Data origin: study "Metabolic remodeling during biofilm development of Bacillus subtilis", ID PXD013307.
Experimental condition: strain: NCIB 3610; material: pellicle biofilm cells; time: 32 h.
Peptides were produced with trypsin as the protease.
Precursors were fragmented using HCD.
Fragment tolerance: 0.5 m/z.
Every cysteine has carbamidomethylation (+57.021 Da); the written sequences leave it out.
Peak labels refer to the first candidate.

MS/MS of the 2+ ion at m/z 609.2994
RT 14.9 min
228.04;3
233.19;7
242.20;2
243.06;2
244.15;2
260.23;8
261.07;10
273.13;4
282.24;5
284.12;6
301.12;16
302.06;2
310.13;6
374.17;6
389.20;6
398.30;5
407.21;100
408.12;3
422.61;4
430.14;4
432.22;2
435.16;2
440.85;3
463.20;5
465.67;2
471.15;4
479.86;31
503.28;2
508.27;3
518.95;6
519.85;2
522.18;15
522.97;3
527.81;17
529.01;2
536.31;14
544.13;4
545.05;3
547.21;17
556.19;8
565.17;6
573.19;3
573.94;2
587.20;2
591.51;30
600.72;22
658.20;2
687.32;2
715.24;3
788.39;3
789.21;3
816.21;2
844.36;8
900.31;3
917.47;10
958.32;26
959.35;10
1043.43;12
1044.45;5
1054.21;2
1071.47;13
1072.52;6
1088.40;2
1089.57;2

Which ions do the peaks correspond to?
260.23	y2
374.17	y3
503.28	y4
788.39	y6
917.47	y7
527.81	y8^2
301.12	b2
430.14	b3
715.24	b5
844.36	b6
958.32	b7
479.86	b7^2
1071.47	b8
536.31	b8^2
242.20	y2-H2O
273.13	a2
687.32	a5
1043.43	a8
959.35	b7 isotope
1072.52	b8 isotope

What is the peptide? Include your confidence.
YHEREENIK
Est. probability: 99%
Also possible: none found

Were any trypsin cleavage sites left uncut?
The peptide has 1, after R4.

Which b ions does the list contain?
b2, b3, b5, b6, b7 and b8.

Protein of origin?
Protein YwqI (ywqI, P96721), residues 44 to 52.